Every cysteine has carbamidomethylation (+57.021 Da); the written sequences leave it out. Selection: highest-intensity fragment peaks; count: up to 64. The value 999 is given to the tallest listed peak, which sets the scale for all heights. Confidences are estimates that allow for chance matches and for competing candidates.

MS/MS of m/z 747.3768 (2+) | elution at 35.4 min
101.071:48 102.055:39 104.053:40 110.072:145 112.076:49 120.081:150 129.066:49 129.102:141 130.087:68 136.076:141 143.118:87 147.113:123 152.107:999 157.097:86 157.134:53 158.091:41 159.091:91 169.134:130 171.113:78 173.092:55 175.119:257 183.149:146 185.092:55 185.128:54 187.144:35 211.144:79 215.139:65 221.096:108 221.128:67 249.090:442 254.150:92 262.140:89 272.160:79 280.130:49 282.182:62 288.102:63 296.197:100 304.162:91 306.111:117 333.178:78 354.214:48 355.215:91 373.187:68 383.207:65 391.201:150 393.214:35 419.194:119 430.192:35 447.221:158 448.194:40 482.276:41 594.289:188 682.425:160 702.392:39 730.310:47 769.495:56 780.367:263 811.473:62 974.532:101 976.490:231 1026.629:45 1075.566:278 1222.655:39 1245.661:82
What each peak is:
- 104.053: M immonium
- 120.081: F immonium
- 129.102: y1-H2O+
- 130.087: y1-NH3+
- 147.113: y1+
- 159.091: W immonium
- 185.092: b2-CH4SO+
- 221.096: a2+
- 249.090: b2+
- 254.150: int(TGI-H2O)
- 262.140: y2+
- 272.160: int(TGI)
- 288.102: b3-H2O+
- 306.111: b3+
- 333.178: y3+
- 391.201: a4+
- 419.194: b4+
- 430.192: y4-NH3+
- 447.221: y4+
- 448.194: int(WFN)
- 482.276: int(VK(+68.03)W)
- 594.289: y5+
- 780.367: y6+
- 976.490: y7+
- 1075.566: y8+
- 1245.661: y10+
Peptide: M(+15.99)TGIVK(+68.03)WFNADK
Reliability: moderate, 65%
Alternatives: M(+15.99)TGLVK(+68.03)WFNADK [very weak, 30%]

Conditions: The sample was obtained from Escherichia coli. Sample conditions: material: whole-cell protein; genotype: wild type; extract: crotonyl-lysine peptide enrichment. Enzyme used for proteolysis: trypsin. The mass spectrometer used was Q Exactive, with HCD as the fragmentation method.